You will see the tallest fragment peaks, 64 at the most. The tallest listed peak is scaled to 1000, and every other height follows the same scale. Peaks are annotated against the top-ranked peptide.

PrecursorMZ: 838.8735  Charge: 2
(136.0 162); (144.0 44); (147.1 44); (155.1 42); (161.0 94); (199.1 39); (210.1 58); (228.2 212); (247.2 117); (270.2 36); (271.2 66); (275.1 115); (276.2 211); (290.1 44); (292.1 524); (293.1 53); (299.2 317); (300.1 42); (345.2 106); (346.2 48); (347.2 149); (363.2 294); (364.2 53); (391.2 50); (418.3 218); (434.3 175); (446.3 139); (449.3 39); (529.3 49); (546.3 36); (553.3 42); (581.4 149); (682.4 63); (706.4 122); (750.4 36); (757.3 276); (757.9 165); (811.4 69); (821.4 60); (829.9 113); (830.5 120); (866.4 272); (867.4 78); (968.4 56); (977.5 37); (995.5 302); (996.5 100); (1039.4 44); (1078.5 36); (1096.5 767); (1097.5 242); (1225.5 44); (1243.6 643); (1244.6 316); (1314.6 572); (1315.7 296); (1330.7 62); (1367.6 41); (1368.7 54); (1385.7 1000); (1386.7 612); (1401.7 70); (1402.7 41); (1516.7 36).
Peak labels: none made
Interpretation: unknown

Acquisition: The sample under study is from Homo sapiens. Recorded for this sample: material: cervical cytology cells (ThinPrep liquid-based sample); method: Orbitrap Fusion, DDA. Peptides were generated by digestion with trypsin. Expect fragment mass errors of up to 0.5 m/z.